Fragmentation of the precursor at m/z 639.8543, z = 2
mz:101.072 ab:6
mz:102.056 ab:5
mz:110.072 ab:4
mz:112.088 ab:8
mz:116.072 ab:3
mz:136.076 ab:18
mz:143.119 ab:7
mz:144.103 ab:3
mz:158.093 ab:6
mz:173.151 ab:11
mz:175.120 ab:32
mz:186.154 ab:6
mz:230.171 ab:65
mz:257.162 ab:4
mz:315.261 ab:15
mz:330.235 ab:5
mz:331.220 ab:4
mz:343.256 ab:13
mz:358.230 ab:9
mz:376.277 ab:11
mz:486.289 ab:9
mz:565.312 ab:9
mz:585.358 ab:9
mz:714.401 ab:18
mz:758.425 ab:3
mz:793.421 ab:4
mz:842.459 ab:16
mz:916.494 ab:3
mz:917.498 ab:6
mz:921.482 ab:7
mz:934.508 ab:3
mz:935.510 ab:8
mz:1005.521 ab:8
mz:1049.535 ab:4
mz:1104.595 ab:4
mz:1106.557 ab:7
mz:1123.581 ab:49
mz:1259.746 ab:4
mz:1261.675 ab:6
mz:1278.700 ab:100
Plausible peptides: {"(tmt)-QQVEQYVR": "high"}
Formula: C53[13C]4H92N15[15N]O17 | Mass error: +0.7 ppm | Bonds covered: 7 of 7 | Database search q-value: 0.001 | From protein: BON domain-containing protein (H16_A3577, Q0K5T6) | Protein's organism: Cupriavidus necator
Labelled peaks:
mz,ion
101.07,imm Q
102.06,imm E
112.09,imm R-17
136.08,imm Y
158.09,y1-17
175.12,y1
230.17,whole tag
257.16,y2-17
330.24,a1
358.23,b1
486.29,b2
565.31,y4
585.36,b3
714.40,b4
793.42,y6
842.46,b5
921.48,y7
1005.52,b6
1104.60,b7
1278.70,p

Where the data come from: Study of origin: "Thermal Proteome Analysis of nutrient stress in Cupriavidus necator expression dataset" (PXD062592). Species sampled: Cupriavidus necator H16. Recorded for this sample: strain: H16; material: cells. Protease for the digest: trypsin. Instrument for these spectra: Q Exactive. Processing: isotope clusters collapsed and converted to charge 1; other peaks left as measured.